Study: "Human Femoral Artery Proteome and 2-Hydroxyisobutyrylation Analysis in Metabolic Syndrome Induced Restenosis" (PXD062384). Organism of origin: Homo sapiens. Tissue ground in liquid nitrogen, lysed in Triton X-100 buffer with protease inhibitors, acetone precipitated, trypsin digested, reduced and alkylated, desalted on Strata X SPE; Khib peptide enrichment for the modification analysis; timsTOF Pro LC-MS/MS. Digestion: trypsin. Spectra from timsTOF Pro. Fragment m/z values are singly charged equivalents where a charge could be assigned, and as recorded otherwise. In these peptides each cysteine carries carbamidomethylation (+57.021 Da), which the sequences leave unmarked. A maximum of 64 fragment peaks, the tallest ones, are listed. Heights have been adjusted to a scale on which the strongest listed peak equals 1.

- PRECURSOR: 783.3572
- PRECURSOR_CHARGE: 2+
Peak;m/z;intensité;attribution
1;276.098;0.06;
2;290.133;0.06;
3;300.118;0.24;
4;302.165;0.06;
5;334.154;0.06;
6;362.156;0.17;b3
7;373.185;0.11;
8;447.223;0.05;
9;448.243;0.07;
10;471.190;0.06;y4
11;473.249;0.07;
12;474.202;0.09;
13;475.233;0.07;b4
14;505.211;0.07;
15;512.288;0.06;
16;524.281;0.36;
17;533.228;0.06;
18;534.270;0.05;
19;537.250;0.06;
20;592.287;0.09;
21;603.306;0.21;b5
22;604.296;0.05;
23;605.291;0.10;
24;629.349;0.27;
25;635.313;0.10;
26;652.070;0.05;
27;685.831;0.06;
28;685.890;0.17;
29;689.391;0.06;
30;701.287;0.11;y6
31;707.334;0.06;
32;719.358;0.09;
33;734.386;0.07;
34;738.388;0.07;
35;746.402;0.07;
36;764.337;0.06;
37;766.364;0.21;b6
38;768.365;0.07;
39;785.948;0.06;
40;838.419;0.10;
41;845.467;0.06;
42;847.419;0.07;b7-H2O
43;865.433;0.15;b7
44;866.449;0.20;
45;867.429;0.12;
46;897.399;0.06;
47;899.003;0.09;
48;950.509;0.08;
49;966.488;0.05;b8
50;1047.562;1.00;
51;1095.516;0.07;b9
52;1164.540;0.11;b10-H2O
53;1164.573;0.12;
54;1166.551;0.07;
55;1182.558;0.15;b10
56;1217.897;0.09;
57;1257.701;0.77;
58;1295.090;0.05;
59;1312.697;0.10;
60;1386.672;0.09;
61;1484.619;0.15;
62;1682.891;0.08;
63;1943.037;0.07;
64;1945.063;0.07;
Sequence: MVMLQYVTESMAY
Estimated confidence: almost certain, 99%
PTMs: none; Molecular formula: C69H108N14O21S3; Calculated mass: 1564.6976 Da; Error: +1.5 ppm; Explained intensity: 18%; Cleavages seen: 8 of 12; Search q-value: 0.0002; Protein match: Very long-chain specific acyl-CoA dehydrogenase, mitochondrial (ACADVL, P49748); Position in protein: 386-398; Measured neutral mass: 1564.700 Da; Peptide ends: one end was not made by the enzyme